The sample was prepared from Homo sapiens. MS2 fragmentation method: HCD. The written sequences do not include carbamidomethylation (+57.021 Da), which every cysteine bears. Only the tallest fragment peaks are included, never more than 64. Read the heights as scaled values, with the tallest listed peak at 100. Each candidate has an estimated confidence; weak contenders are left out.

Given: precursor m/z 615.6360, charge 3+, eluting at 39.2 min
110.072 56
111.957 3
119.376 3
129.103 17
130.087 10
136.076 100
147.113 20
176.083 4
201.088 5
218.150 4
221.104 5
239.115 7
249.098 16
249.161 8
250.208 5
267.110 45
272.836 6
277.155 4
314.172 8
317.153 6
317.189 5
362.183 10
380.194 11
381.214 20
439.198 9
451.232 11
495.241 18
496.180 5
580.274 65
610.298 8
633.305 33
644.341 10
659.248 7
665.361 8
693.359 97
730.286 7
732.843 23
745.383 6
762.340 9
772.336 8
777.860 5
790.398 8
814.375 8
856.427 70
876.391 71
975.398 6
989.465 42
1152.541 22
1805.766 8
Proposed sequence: HELAELYINEHDYAK, probability 99%
Modified residues: none
Monoisotopic mass: 1843.8741 Da
Error: +6.5 ppm
Bond coverage: 12 of 14
From protein: ER membrane protein complex subunit 2 (EMC2, Q15006)
Organism: Homo sapiens
Precursor neutral mass: 1843.886 Da
Order not fixed by the main ion series: H1-E2, H11-D12
Peaks accounted for: 110.072: imm H, 129.103: y1-H2O, 130.087: y1-NH3, 136.076: imm Y, 147.113: y1, 201.088: internal AE, 218.150: y2, 239.115: a2, 249.098: b2-H2O, 249.161: internal LY-CO, 267.110: b2, 277.155: internal LY, 314.172: internal ELA, 317.153: y5^2, 362.183: b3-H2O, 380.194: b3, 381.214: y3, 451.232: b4, 495.241: y8^2, 496.180: internal NEHD, 580.274: b5, 633.305: y5, 665.361: a6, 693.359: b6, 732.843: b12^2, 762.340: y6, 814.375: b13^2, 856.427: b7, 876.391: y7, 989.465: y8, 1152.541: y9